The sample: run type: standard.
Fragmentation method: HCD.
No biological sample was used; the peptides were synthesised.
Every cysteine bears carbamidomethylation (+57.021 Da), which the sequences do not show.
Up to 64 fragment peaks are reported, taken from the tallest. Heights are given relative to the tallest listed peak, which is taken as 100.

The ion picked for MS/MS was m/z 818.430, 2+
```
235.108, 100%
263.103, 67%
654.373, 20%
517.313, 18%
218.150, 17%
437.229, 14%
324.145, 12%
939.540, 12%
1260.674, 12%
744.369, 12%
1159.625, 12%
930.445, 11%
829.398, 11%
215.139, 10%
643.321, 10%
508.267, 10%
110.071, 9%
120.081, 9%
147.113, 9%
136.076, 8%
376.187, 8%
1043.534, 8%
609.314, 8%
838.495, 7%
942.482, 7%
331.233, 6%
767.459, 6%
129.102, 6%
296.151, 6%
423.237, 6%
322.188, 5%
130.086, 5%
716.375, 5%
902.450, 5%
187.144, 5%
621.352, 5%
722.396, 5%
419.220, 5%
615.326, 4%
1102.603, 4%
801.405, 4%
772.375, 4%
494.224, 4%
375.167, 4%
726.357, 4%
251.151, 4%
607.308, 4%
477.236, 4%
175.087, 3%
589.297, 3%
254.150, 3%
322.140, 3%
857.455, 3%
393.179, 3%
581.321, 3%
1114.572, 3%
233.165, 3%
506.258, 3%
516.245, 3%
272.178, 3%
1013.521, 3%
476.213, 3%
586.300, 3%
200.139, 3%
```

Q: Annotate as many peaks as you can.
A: 147.11 = y1, 218.15 = y2, 331.23 = y3, 517.31 = y4, 654.37 = y5, 767.46 = y6, 838.50 = y7, 939.54 = y8, 1102.60 = y9, 1159.63 = y10, 1260.67 = y11, 263.10 = b2, 376.19 = b3, 477.24 = b4, 129.10 = y1-18, 130.09 = y1-17, 200.14 = y2-18, 516.25 = b5-18, 235.11 = a2, 187.14 = LT-28 internal, 215.14 = LT internal, 251.15 = LH internal, 296.15 = HW-28 internal, 322.14 = TGY internal, 322.19 = ALH internal, 324.15 = HW internal, 393.18 = GYTA internal, 423.24 = TALH internal, 437.23 = LHW internal, 508.27 = ALHW internal, 110.07 = immonium H, 120.08 = immonium F, 136.08 = immonium Y

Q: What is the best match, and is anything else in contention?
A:
1. DFLTGYTALHWIAK | almost certain

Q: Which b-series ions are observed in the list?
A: b2, b3 and b4.